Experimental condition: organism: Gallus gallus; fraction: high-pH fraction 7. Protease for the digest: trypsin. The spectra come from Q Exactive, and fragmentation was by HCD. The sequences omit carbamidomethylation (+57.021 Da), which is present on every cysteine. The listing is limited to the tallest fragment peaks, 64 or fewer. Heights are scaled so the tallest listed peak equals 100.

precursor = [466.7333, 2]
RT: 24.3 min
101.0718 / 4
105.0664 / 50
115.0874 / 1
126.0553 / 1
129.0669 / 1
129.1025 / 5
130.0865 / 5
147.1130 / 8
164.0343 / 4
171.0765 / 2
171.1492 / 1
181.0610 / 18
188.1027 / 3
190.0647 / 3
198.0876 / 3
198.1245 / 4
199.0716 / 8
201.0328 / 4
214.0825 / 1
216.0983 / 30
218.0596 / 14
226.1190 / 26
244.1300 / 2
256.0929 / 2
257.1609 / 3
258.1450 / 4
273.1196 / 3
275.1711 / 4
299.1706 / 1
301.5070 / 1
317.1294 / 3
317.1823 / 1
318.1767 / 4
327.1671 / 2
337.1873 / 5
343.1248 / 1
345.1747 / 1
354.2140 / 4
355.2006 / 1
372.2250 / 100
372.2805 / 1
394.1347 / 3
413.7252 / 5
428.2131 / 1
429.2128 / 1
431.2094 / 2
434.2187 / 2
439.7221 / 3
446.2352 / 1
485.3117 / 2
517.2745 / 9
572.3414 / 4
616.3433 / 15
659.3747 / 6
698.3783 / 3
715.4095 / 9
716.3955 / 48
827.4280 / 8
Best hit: GCVVAQGGGK (confidence 99%)
Modifications: only the fixed ones
Precursor error: -2.7 ppm
Cleavages seen: 6 of 9
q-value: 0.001
Protein: Protein unc-45 homolog A (UNC45A, A0A1D5P9T4)
Species: Gallus gallus
Observed mass: 931.452 Da
Residues the ladder does not order: G1-C2
Assignments:
147.1130,y1
318.1767,y4
446.2352,y5
517.2745,y6
616.3433,y7
715.4095,y8
218.0596,b2
317.1294,b3
129.1025,y1-H2O
130.0865,y1-NH3
244.1300,y3-NH3
429.2128,y5-NH3
698.3783,y8-NH3
190.0647,a2
101.0718,imm. Q